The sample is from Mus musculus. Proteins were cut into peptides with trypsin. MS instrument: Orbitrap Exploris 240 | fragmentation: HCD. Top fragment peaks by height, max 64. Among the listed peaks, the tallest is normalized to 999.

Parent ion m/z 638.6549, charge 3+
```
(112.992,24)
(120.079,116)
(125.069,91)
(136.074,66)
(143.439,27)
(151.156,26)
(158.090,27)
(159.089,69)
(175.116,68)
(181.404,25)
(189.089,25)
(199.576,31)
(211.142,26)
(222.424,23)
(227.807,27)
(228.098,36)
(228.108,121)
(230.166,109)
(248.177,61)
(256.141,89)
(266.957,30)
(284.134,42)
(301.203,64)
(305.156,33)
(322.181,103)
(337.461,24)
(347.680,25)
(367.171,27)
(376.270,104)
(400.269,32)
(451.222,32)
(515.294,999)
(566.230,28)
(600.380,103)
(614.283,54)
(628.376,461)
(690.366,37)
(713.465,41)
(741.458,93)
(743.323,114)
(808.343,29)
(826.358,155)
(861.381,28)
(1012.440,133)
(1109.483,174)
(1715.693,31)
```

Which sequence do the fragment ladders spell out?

Precursor m/z = 638.6549, charge = 3+, neutral mass = 1912.943 Da.

We read the y series from the C-terminus, starting from water plus a proton (19.018):
y1 175.116: +156.098 = R
y2 322.181: +147.065 = F
y3 451.222: +129.041 = E
y4 614.283: +163.061 = Y
y5 743.323: +129.040 = E
End of the y ladder to MH+: 1170.63 = a gap that this step does not resolve

Stepping through the b ions from the N-terminus, beginning from a proton (1.007):
b1 301.203: +300.196 = A with the terminal +229.16
b2 400.269: +99.066 = V
b3 515.294: +115.025 = D
b4 628.376: +113.082 = L/I
b5 741.458: +113.082 = L/I

The complement of y 743.323 lies 430.18 from b 741.458: a gap that this step does not resolve

Reading, N- to C-terminus: (+229.16)-AVDLL{430.18}EYEFR (unresolved stretches are given as masses). L stands for leucine or isoleucine, which have the same mass.

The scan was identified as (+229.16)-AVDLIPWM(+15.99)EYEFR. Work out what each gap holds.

- PWM(+15.99): calculated 430.167, observed 430.18
Its calculated mass is 1912.960 Da, and the precursor gives 1912.943.

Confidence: 99%
Matched peaks: 175.116 y1, 322.181 y2, 451.222 y3, 614.283 y4, 743.323 y5, 301.203 b1, 400.269 b2, 515.294 b3, 628.376 b4, 741.458 b5, 158.090 y1-NH3, 305.156 y2-NH3, 826.358 y6-CH4SO, 1012.440 y7-CH4SO, 1109.483 y8-CH4SO, 600.380 a4, 713.465 a5, 211.142 IP internal, 256.141 PW-CO internal, 284.134 PW internal, 120.079 imm(F), 136.074 imm(Y), 159.089 imm(W), 230.166 whole tag